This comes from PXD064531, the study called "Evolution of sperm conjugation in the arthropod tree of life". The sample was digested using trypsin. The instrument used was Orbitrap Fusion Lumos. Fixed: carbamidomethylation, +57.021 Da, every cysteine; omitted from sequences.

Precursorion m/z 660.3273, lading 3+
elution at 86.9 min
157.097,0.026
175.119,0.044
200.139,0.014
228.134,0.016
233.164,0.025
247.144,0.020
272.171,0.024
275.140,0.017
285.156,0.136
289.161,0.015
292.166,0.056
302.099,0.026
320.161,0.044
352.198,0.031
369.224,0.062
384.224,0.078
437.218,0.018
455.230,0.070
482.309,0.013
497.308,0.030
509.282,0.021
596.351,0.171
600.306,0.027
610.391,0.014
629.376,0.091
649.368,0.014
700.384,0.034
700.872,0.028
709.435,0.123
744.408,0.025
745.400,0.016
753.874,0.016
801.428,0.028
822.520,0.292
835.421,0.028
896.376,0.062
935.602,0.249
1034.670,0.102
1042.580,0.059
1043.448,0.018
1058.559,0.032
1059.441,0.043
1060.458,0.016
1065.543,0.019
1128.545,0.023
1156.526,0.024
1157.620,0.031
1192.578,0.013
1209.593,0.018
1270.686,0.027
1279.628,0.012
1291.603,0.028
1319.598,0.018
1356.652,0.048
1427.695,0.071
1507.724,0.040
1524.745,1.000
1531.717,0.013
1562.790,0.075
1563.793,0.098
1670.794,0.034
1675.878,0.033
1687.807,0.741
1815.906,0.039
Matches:
1) YKYPAFSENIDFIPPR plus a sodium ion in place of a proton (+21.982 Da), site not determined	90%
Source protein: Uncharacterized protein (g.10004, A0A1B6F503); Residues: 105-120; Neutral mass: 1977.960 Da
Fragment matches: y1 (175.119), int NI-28 (200.139), int NI (228.134), y2 (272.171), b2-17 (275.140), b2 (292.166), y3-17 (352.198), y3 (369.224), b3-18 (437.218), b3 (455.230), y4 (482.309), y5 (629.376), y6 (744.408), y13-18(2+) (753.874), y10 (1209.593), y11 (1356.652), y12 (1427.695), y13-17 (1507.724), y13 (1524.745), y14-17 (1670.794), y14 (1687.807), y15 (1815.906)